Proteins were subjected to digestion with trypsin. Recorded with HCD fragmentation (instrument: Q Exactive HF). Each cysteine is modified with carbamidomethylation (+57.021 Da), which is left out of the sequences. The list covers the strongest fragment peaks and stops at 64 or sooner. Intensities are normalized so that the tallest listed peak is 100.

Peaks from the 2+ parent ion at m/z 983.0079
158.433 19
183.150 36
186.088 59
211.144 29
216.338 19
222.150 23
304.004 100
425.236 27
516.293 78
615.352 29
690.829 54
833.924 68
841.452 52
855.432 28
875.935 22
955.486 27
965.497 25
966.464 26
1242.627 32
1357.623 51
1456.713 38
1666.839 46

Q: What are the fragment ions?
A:
516.293,y4
615.352,y5 +V
841.452,y7 +PE
955.486,y8 +N
1242.627,y11 +TGE
1357.623,y12 +D
1456.713,y13 +V
1666.839,y15 +PI
833.924,y15++
186.088,b2 +AN
183.150,internal IP-CO
211.144,internal IP
425.236,internal PIVD

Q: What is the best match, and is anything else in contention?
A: ANIPIVDTGENPEVPFPR
Confidence in the match: 99%

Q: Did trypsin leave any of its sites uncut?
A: No.

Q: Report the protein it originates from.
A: V-type proton ATPase subunit a (atp6v0a1a, A0A8M2BB25), residues 75 to 92.